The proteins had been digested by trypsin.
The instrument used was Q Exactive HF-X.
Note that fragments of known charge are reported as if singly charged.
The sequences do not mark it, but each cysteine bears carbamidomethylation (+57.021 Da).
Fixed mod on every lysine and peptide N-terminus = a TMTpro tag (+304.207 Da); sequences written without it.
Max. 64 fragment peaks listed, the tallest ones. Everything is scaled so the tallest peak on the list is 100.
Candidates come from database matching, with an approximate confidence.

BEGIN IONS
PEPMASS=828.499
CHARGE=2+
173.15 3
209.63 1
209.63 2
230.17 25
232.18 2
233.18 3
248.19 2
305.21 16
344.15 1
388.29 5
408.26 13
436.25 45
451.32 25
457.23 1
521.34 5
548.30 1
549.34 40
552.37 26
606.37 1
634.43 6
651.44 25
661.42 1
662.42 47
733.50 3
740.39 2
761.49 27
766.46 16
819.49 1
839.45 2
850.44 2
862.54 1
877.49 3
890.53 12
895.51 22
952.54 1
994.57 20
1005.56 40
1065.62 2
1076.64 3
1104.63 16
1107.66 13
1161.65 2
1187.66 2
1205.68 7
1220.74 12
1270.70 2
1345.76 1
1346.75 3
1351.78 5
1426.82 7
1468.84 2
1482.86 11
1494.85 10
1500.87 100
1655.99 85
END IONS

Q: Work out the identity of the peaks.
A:
ion	m/z
whole tag	305.21
internal VED	344.15
a1	408.26
b1	436.25
y1	451.32
internal LVED	457.23
a2	521.34
b2	549.34
y2	552.37
a3	634.43
y3	651.44
b3	662.42
a4	733.50
b4	761.49
y4	766.46
parent-H2O++	819.49
a5	862.54
y5-H2O	877.49
b5	890.53
y5	895.51
y6	994.57
b6	1005.56
a7	1076.64
b7	1104.63
y7	1107.66
b8-H2O	1187.66
b8	1205.68
y8	1220.74
parent	1655.99

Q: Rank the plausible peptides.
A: MLLVEDVTK
Est. probability: 99%

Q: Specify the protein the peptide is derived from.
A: Titin (TTN, A0A9F5I8Y1), residues 2390 to 2398.